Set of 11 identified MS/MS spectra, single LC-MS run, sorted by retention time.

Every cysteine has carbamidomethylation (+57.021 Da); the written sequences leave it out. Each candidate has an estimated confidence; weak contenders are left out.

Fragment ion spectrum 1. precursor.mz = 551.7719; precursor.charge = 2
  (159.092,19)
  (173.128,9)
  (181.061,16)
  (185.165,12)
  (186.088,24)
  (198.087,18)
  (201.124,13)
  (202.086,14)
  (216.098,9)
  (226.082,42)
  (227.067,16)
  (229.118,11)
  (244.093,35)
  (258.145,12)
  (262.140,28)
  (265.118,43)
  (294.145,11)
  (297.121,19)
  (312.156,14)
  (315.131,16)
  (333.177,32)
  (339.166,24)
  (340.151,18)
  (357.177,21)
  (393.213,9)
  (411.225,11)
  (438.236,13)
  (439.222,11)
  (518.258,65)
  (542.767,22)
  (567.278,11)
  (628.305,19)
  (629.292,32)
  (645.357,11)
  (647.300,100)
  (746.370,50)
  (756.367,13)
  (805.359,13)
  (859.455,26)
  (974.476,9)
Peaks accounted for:
| m/z | ion |
|---|---|
| 262.140 | y2+ +DK |
| 333.177 | y3+ +A |
| 518.258 | y5+ +GQ |
| 647.300 | y6+ +E |
| 746.370 | y7+ +V |
| 859.455 | y8+ +L |
| 974.476 | y9+ +D |
| 244.093 | b2+ +QD |
| 357.177 | b3+ +L |
| 629.292 | y6-H2O+ |
| 226.082 | b2-H2O+ |
| 227.067 | b2-NH3+ |
| 339.166 | b3-H2O+ |
| 340.151 | b3-NH3+ |
| 438.236 | b4-H2O+ |
| 439.222 | b4-NH3+ |
| 567.278 | b5-H2O+ |
| 216.098 | a2+ |
| 542.767 | prec-H2O++ |
| 186.088 | internal GQ |
| 201.124 | internal DL-CO |
| 229.118 | internal DL |
| 297.121 | internal EGQ-H2O |
| 315.131 | internal EGQ |
Possible identities:
1. QDLVEGQADK, 99%
Explained intensity: 72% | Residues the ladder does not order: G6-Q7, D9-K10

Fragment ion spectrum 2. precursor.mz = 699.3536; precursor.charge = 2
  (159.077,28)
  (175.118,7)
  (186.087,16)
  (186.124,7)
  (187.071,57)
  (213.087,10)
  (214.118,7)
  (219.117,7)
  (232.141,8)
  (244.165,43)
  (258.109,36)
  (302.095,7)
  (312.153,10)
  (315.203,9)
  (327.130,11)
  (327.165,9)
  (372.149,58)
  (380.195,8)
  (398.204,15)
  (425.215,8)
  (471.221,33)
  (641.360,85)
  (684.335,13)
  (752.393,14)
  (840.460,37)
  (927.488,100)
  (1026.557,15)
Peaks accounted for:
| m/z | ion |
|---|---|
| 244.165 | y2+ +PK |
| 315.203 | y3+ +A |
| 641.360 | y7+ |
| 840.460 | y9+ +AQ |
| 927.488 | y10+ +S |
| 1026.557 | y11+ +V |
| 187.071 | b2+ +DA |
| 258.109 | b3+ +A |
| 372.149 | b4+ +N |
| 471.221 | b5+ +V |
| 752.393 | y8-NH3+ |
| 159.077 | a2+ |
| 186.087 | internal AN |
| 186.124 | internal NV-CO |
| 214.118 | internal NV |
| 327.165 | internal PSAA |
| 398.204 | internal PSAAA |
Possible identities:
1. DAANVSAQPSAAAPK, 99%
Explained intensity: 87% | Residues the ladder does not order: D1-A2, A7-Q8, P9-A12, P14-K15

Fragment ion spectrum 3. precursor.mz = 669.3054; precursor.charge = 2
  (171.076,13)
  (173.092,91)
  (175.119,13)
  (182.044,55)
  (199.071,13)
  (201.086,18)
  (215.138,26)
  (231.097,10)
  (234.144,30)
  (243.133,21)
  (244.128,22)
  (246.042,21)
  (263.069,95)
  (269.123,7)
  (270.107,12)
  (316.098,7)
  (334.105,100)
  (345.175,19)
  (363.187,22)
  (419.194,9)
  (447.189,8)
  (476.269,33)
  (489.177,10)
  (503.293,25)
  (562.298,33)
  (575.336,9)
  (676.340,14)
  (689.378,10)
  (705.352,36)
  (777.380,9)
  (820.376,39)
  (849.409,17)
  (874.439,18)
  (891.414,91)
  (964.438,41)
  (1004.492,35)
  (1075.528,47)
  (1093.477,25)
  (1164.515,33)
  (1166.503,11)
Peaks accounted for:
| m/z | ion |
|---|---|
| 175.119 | y1+ +R |
| 503.293 | y4+ +NTI |
| 705.352 | y6+ +SD |
| 820.376 | y7+ +D |
| 891.414 | y8+ +A |
| 1004.492 | y9+ +L |
| 1075.528 | y10+ +A |
| 263.069 | b2+ +DM(ox) |
| 334.105 | b3+ +A |
| 447.189 | b4+ +L |
| 199.071 | b2-CH4SO+ |
| 270.107 | b3-CH4SO+ |
| 316.098 | b3-H2O+ |
| 419.194 | a4+ |
| 215.138 | internal TI |
Possible identities:
1. DM(ox)ALADSDNTIR, 99%
Explained intensity: 48% | Residues the ladder does not order: D1-M2, S7-D8, N9-I11

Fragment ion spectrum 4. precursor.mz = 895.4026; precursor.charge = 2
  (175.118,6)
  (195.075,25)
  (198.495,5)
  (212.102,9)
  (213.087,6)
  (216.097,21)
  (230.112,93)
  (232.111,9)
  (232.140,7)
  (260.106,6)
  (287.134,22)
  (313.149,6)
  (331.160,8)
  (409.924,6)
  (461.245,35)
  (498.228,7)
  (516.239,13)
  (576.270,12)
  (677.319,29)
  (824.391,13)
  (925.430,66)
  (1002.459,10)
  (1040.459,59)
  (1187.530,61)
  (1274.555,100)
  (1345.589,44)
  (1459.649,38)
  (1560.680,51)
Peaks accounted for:
| m/z | ion |
|---|---|
| 175.118 | y1+ +R |
| 232.140 | y2+ +G |
| 461.245 | y4+ +TQ |
| 576.270 | y5+ +D |
| 677.319 | y6+ +T |
| 824.391 | y7+ +F |
| 925.430 | y8+ +T |
| 1040.459 | y9+ +D |
| 1187.530 | y10+ +F |
| 1274.555 | y11+ +S |
| 1345.589 | y12+ +A |
| 1459.649 | y13+ +N |
| 1560.680 | y14+ +T |
| 230.112 | b2+ +TQ |
| 331.160 | b3+ +T |
| 516.239 | b5+ +NA |
| 212.102 | b2-H2O+ |
| 213.087 | b2-NH3+ |
| 313.149 | b3-H2O+ |
| 498.228 | b5-H2O+ |
| 216.097 | internal TN |
| 287.134 | internal TNA |
Possible identities:
1. TQTNASFDTFTDTQGR, 99%
Explained intensity: 92% | Residues the ladder does not order: T1-Q2, T13-Q14

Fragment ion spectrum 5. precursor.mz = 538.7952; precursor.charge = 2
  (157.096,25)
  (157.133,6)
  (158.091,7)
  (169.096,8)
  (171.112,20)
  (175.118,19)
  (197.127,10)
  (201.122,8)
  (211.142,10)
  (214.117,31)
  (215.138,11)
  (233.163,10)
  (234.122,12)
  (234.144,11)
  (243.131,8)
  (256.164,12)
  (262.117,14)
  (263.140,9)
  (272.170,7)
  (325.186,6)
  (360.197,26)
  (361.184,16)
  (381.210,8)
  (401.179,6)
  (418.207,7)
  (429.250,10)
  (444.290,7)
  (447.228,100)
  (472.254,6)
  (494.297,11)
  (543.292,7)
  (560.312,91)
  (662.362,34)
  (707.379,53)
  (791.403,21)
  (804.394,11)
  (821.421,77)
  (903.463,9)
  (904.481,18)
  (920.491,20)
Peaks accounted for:
| m/z | ion |
|---|---|
| 175.118 | y1+ +R |
| 360.197 | y4+ +GAG |
| 447.228 | y5+ +S |
| 560.312 | y6+ +I |
| 707.379 | y7+ +F |
| 821.421 | y8+ +N |
| 920.491 | y9+ +V |
| 157.096 | b2+ +GV |
| 256.164 | b3+ +V |
| 158.091 | y1-NH3+ |
| 804.394 | y8-NH3+ |
| 903.463 | y9-NH3+ |
| 201.122 | internal IS |
| 214.117 | internal VN |
| 234.122 | internal NF-CO |
| 262.117 | internal NF |
| 361.184 | internal VNF |
Possible identities:
1. GVVNFISGAGR, 99%
Explained intensity: 68% | Residues the ladder does not order: G1-V2, G8-G10

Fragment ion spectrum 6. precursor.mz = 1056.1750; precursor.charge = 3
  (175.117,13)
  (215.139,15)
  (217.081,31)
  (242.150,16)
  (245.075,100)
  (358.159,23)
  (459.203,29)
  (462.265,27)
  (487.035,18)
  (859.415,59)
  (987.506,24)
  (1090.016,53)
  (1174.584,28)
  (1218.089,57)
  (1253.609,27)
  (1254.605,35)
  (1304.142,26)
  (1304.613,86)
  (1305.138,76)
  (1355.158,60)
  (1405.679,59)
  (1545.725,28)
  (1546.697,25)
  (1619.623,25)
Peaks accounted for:
| m/z | ion |
|---|---|
| 175.117 | y1+ +R |
| 462.265 | y4+ +STV |
| 859.415 | y8+ |
| 987.506 | y9+ +K |
| 1545.725 | y15+ |
| 1174.584 | y22++ |
| 1218.089 | y23++ +S |
| 1253.609 | y24++ +A |
| 1304.142 | y25++ +T |
| 245.075 | b2+ +DE |
| 358.159 | b3+ +I |
| 459.203 | b4+ +T |
| 217.081 | a2+ |
| 215.139 | internal IT |
| 242.150 | internal LQ |
Possible identities:
1. DEITTTASGLQYEVINQGSGDKPNADSTVR, 90%
Explained intensity: 54% | Residues the ladder does not order: D1-E2, G9-I15, N16-D21, P23-D26, S27-V29

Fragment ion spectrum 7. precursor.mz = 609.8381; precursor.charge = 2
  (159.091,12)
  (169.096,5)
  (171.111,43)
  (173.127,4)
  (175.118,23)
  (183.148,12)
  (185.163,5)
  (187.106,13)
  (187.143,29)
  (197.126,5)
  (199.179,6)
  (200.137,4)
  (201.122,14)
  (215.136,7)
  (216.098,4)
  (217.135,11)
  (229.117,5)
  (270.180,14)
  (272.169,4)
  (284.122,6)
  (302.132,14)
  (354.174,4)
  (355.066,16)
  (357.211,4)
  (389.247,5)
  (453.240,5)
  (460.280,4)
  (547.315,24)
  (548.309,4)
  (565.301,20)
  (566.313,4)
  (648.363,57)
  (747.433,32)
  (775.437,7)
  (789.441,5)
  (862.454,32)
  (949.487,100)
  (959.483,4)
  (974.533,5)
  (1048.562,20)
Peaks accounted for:
| m/z | ion |
|---|---|
| 175.118 | y1+ +R |
| 389.247 | y3+ +LT |
| 460.280 | y4+ +A |
| 547.315 | y5+ +S |
| 648.363 | y6+ +T |
| 747.433 | y7+ +V |
| 862.454 | y8+ +D |
| 949.487 | y9+ +S |
| 1048.562 | y10+ +V |
| 171.111 | b2+ +GI |
| 270.180 | b3+ +V |
| 357.211 | b4+ +S |
| 169.096 | internal VS-H2O |
| 173.127 | internal VT-CO |
| 187.106 | internal VS |
| 187.143 | internal LT-CO |
| 197.126 | internal LT-H2O |
| 201.122 | internal VT |
| 215.136 | internal LT |
| 284.122 | internal VSD-H2O |
| 302.132 | internal VSD |
Possible identities:
1. GIVSDVTSALTR, 99%
Explained intensity: 77% | Residues the ladder does not order: G1-I2, L10-T11

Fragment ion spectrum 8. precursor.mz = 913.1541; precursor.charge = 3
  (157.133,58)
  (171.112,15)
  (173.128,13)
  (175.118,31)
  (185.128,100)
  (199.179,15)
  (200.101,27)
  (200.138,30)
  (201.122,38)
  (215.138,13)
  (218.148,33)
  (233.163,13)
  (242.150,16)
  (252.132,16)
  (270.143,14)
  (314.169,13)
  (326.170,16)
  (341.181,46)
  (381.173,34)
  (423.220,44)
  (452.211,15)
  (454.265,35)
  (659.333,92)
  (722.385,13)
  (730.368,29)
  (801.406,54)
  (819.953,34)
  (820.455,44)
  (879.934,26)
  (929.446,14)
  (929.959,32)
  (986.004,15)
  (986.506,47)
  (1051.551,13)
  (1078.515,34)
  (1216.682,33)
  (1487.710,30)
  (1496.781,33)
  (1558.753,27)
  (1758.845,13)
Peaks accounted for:
| m/z | ion |
|---|---|
| 218.148 | y2+ +AK |
| 659.333 | y7+ |
| 730.368 | y8+ +A |
| 801.406 | y9+ +A |
| 1051.551 | y11+ +HI |
| 1487.710 | y15+ |
| 1558.753 | y16+ +A |
| 1758.845 | y18+ +SL |
| 879.934 | y18++ |
| 986.004 | y20++ +IV |
| 185.128 | b2+ +LA |
| 314.169 | b3+ +E |
| 200.138 | y2-H2O+ |
| 201.122 | y2-NH3+ |
| 157.133 | a2+ |
| 242.150 | internal LAG |
| 252.132 | internal PTA-H2O |
| 270.143 | internal PTA |
| 341.181 | internal PTAA |
| 454.265 | internal PTAAL |
Possible identities:
1. LAEPTAALIVSLAGDYTHIAAPGTADAK, 90%
Explained intensity: 57% | Residues the ladder does not order: L1-A2, P4-L8, I9-V10, S11-L12, G14-T17, H18-I19, P22-D26, A27-K28

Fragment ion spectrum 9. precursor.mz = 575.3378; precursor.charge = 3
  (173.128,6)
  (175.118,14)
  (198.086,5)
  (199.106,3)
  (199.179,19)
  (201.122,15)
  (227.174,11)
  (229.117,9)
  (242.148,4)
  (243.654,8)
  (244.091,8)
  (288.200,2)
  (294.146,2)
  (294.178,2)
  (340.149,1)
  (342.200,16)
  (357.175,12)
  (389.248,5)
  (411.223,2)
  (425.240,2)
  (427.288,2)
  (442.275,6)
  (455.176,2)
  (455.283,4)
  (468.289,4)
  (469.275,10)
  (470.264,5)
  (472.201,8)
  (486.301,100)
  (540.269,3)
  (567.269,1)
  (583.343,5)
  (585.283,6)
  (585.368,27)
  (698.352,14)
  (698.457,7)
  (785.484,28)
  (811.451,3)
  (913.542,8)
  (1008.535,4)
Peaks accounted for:
| m/z | ion |
|---|---|
| 175.118 | y1+ +R |
| 288.200 | y2+ +L |
| 389.248 | y3+ +T |
| 486.301 | y4+ +P |
| 243.654 | y4++ |
| 585.368 | y5+ +V |
| 698.457 | y6+ +L |
| 785.484 | y7+ +S |
| 913.542 | y8+ +Q |
| 227.174 | b2+ +IL |
| 342.200 | b3+ +D |
| 455.283 | b4+ +L |
| 583.343 | b5+ +Q |
| 811.451 | b7+ +DL |
| 468.289 | y4-H2O+ |
| 469.275 | y4-NH3+ |
| 1008.535 | b9-H2O+ |
| 199.179 | a2+ |
| 427.288 | a4+ |
| 173.128 | internal SL-CO |
| 199.106 | internal PT |
| 201.122 | internal SL |
| 229.117 | internal LD |
| 242.148 | internal LQ |
| 244.091 | internal QD |
| 357.175 | internal DLQ |
| 472.201 | internal DLQD |
Possible identities:
1. ILDLQDLQSLVPTLR, 99%
Explained intensity: 87% | Residues the ladder does not order: D6-L7

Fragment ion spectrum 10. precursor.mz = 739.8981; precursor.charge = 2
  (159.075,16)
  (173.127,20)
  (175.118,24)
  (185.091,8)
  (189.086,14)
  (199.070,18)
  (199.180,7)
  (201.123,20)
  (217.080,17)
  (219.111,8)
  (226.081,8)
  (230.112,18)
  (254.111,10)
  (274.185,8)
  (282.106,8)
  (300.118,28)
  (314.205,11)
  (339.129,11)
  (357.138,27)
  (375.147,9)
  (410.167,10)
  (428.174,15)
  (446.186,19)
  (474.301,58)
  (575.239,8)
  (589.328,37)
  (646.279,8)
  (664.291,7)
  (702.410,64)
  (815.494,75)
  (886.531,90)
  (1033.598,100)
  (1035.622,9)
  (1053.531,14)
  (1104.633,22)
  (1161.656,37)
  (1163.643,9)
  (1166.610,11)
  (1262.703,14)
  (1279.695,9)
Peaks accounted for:
| m/z | ion |
|---|---|
| 175.118 | y1+ +R |
| 274.185 | y2+ +V |
| 474.301 | y4+ +SL |
| 589.328 | y5+ +D |
| 702.410 | y6+ +I |
| 815.494 | y7+ +L |
| 886.531 | y8+ +A |
| 1033.598 | y9+ +F |
| 1104.633 | y10+ +A |
| 1161.656 | y11+ +G |
| 1262.703 | y12+ +T |
| 217.080 | b2+ +DT |
| 375.147 | b4+ +TG |
| 446.186 | b5+ +A |
| 664.291 | b7+ +FA |
| 199.070 | b2-H2O+ |
| 300.118 | b3-H2O+ |
| 357.138 | b4-H2O+ |
| 428.174 | b5-H2O+ |
| 575.239 | b6-H2O+ |
| 646.279 | b7-H2O+ |
| 189.086 | a2+ |
| 159.075 | internal TG |
| 173.127 | internal SL-CO |
| 201.123 | internal SL |
| 219.111 | internal AF |
| 230.112 | internal TGA |
Possible identities:
1. DTTGAFALIDSLVR, 99%
Explained intensity: 86% | Residues the ladder does not order: D1-T2, S11-L12

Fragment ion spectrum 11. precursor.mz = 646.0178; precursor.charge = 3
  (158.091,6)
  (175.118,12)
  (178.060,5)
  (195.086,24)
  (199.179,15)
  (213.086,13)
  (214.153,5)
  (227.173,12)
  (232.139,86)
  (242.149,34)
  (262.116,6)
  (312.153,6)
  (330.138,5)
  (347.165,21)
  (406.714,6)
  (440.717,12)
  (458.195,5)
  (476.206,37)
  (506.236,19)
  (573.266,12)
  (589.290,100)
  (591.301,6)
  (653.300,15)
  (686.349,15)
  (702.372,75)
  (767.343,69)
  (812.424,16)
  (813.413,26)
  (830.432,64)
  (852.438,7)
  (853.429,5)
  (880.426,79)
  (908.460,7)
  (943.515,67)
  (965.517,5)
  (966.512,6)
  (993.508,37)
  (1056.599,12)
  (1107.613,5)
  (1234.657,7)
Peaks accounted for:
| m/z | ion |
|---|---|
| 175.118 | y1+ +R |
| 232.139 | y2+ +G |
| 347.165 | y3+ +D |
| 476.206 | y4+ +E |
| 589.290 | y5+ +L |
| 702.372 | y6+ +I |
| 830.432 | y7+ +Q |
| 943.515 | y8+ +L |
| 1056.599 | y9+ +L |
| 195.086 | b2+ +GH |
| 506.236 | b5+ +PDV |
| 653.300 | b6+ +F |
| 767.343 | b7+ +N |
| 880.426 | b8+ +L |
| 440.717 | b8++ |
| 993.508 | b9+ +L |
| 1234.657 | b11+ +LQ |
| 158.091 | y1-NH3+ |
| 330.138 | y3-NH3+ |
| 458.195 | y4-H2O+ |
| 812.424 | y7-H2O+ |
| 813.413 | y7-NH3+ |
| 406.714 | y7-H2O++ |
| 965.517 | a9+ |
| 199.179 | internal LL-CO |
| 213.086 | internal PD |
| 214.153 | internal LQ-CO |
| 227.173 | internal LL |
| 242.149 | internal LQ |
| 262.116 | internal FN |
| 312.153 | internal PDV |
| 573.266 | internal PDVFN |
| 686.349 | internal PDVFNL |
Possible identities:
1. GHPDVFNLLLQILEDGR, 90%
Explained intensity: 96% | Residues the ladder does not order: G1-H2, P3-V5

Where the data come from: Proteins were digested with trypsin. Mass spectrometer: Q Exactive.